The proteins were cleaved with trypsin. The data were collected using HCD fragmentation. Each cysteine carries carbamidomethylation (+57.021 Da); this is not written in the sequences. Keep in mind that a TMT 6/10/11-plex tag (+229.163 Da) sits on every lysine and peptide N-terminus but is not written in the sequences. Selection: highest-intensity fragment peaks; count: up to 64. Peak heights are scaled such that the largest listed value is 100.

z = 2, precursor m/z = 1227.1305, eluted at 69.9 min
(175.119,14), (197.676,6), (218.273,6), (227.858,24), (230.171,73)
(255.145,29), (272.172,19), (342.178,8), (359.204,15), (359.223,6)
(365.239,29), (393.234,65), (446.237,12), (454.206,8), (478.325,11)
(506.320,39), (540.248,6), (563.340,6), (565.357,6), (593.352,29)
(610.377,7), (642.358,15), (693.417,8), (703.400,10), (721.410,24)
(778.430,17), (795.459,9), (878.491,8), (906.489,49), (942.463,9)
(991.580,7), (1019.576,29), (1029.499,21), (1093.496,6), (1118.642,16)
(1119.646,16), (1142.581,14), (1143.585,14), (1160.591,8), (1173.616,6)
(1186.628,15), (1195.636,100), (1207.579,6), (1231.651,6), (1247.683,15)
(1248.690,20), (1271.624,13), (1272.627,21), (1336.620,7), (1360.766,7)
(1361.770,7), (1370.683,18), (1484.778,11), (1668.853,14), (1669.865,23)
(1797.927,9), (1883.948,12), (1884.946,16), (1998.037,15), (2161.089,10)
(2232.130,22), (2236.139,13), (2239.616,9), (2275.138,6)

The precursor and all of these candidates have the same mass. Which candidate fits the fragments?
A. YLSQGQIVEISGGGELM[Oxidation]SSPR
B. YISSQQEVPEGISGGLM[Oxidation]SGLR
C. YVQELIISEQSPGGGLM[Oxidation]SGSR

Option A.

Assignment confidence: 0.99
Peak assignments:
mz,ion
175.119,y1
230.171,cleaved tag
255.145,y2-NH3
272.172,y2
342.178,y3-NH3
359.204,y3
365.239,a1
393.234,b1
446.237,y4
478.325,a2
506.320,b2
565.357,a3
593.352,b3
642.358,y6-CH4SO
693.417,a4
703.400,b4-H2O
721.410,b4
778.430,b5
878.491,a6
906.489,b6
942.463,y10-CH4SO
991.580,a7
1019.576,b7
1029.499,y11-CH4SO
1093.496,y11
1118.642,b8
1119.646,b8 isotope
1142.581,y12-CH4SO
1143.585,y12-CH4SO isotope
1247.683,b9
1248.690,b9 isotope
1271.624,y13-CH4SO
1360.766,b10
1361.770,b10 isotope
1668.853,y17-CH4SO
1669.865,y17-CH4SO isotope
1883.948,y19-CH4SO
1884.946,y19-CH4SO isotope